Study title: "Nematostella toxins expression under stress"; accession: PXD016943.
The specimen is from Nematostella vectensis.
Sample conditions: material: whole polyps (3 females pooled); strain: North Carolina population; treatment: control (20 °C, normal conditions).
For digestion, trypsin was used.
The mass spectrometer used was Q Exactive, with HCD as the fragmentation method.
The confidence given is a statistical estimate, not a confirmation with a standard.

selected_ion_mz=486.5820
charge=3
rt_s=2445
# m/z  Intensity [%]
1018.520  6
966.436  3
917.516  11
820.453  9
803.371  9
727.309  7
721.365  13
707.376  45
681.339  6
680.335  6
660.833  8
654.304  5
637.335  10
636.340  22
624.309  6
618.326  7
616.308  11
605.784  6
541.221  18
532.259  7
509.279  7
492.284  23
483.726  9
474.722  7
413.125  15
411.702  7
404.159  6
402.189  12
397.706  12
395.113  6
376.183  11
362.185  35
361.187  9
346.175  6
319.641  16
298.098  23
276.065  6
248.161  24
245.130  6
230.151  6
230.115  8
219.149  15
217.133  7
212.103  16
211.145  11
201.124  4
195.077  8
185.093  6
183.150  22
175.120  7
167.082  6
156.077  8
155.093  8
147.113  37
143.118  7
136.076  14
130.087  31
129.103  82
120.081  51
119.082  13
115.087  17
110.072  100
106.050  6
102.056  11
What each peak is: 110.072 = immonium H; 120.081 = immonium F; 129.103 = y1-H2O; 130.087 = y1-NH3; 147.113 = y1; 167.082 = int(SP-H2O); 183.150 = int(PL-CO); 185.093 = int(SP); 211.145 = int(PL); 217.133 = int(PF-CO); 230.151 = y2-H2O; 245.130 = int(PF); 248.161 = y2; 276.065 = int(C[+57.0215]D); 298.098 = b2; 319.641 = b5^2; 346.175 = int(PFT); 376.183 = b6^2; 395.113 = b3-H2O; 404.159 = int(C[+57.0215]DK); 411.702 = b7^2; 413.125 = b3; 474.722 = b9-H2O^2; 483.726 = b9^2; 492.284 = y4; 532.259 = b10^2; 541.221 = b4; 605.784 = b11^2; 618.326 = y6-H2O; 636.340 = y6; 660.833 = y12^2; 707.376 = y7; 820.453 = y8; 917.516 = y9
Sequences that fit:
#1 HC[+57.0215]DKPLAGSPFTK (99%)
Modified residues: carbamidomethylation on C2; Calculated monoisotopic mass: 1456.7133 Da; Intensity explained: 69%; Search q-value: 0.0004; Specificity: one end was not made by the enzyme; Residues whose order the peaks leave open: G8-S9